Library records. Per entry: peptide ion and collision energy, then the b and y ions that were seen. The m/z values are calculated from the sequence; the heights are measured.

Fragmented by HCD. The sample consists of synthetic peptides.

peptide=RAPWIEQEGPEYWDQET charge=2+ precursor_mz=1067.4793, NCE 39
1) 1757.792	21 b14
2) 1456.686	18 b12
3) 1293.622	100 b11
4) 1067.527	73 b9
5) 1010.505	71 b8
6) 881.463	37 b7
7) 753.404	65 b6
8) 624.362	39 b5
9) 511.278	31 b4
10) 228.146	38 b2
11) 120.066	31 y1

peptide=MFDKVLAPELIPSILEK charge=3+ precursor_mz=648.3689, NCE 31
1) 1144.607	18 b10
2) 1138.672	5 y10
3) 1041.619	5 y9
4) 1031.523	24 b9
5) 912.576	10 y8
6) 805.428	26 b7
7) 799.492	14 y7
8) 734.391	9 b6
9) 686.408	100 y6
10) 621.307	4 b5
11) 589.356	7 y5
12) 572.807	3 b10²⁺
13) 569.840	9 y10²⁺
14) 516.265	7 b9²⁺
15) 502.324	3 y4
16) 451.744	2 b8²⁺
17) 400.250	1 y7²⁺
18) 394.143	1 b3
19) 389.239	7 y3
20) 343.708	21 y6²⁺
21) 279.116	1 b2
22) 276.155	3 y2
23) 147.113	5 y1

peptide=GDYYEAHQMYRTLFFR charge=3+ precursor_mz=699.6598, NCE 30
1) 962.962	15 y14²⁺
2) 888.396	1 b14²⁺
3) 881.430	65 y13²⁺
4) 836.321	2 b7
5) 814.862	1 b13²⁺
6) 799.898	100 y12²⁺
7) 735.377	76 y11²⁺
8) 707.796	1 b11²⁺
9) 699.859	59 y10²⁺
10) 683.388	3 y5
11) 631.329	22 y9²⁺
12) 628.225	2 b5
13) 567.300	10 y8²⁺
14) 501.780	3 y7²⁺
15) 499.182	3 b4
16) 469.256	3 y3
17) 420.248	2 y6²⁺
18) 342.197	1 y5²⁺
19) 336.119	24 b3
20) 322.187	1 y2
21) 175.119	7 y1
22) 173.056	5 b2